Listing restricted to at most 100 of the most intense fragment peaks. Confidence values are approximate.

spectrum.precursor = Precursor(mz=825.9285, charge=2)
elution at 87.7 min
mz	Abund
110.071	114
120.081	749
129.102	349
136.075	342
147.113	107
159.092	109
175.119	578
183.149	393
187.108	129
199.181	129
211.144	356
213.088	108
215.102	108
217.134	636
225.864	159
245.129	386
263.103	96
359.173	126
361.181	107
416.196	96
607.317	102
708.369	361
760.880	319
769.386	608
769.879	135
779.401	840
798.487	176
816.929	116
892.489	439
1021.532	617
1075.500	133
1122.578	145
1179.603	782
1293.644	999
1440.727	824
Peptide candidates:
- IPFNGTEIATFVADR: firm, 99%
Modifications: none; Monoisotopic mass: 1649.8413 Da; Explained intensity: 81%; Cleavages seen: 12 of 14; From protein: Uncharacterized protein (LOC101260057, A0A3Q7H1P7); Position in protein: 500-514; Protein's organism: Solanum lycopersicum
What each peak is:
imm. F 120.081
y1+ 175.119
a2+ 183.149
b2+ 211.144
internal PF-CO 217.134
internal PF 245.129
internal PFN 359.173
y3+ 361.181
internal PFNG 416.196
y5+ 607.317
y6+ 708.369
y14-NH3++ 760.880
y14++ 769.386
y7+ 779.401
precursor-H2O++ 816.929
y8+ 892.489
y9+ 1021.532
y10+ 1122.578
y11+ 1179.603
y12+ 1293.644
y13+ 1440.727

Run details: Taxonomy: Solanum lycopersicum. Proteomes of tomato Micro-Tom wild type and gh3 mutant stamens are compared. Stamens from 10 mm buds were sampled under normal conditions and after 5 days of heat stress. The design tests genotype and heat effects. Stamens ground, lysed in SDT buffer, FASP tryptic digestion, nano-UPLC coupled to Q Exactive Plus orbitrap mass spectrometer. Sample conditions: strain: Micro-Tom; material: stamens from 10 mm floral buds. Cleaved with trypsin.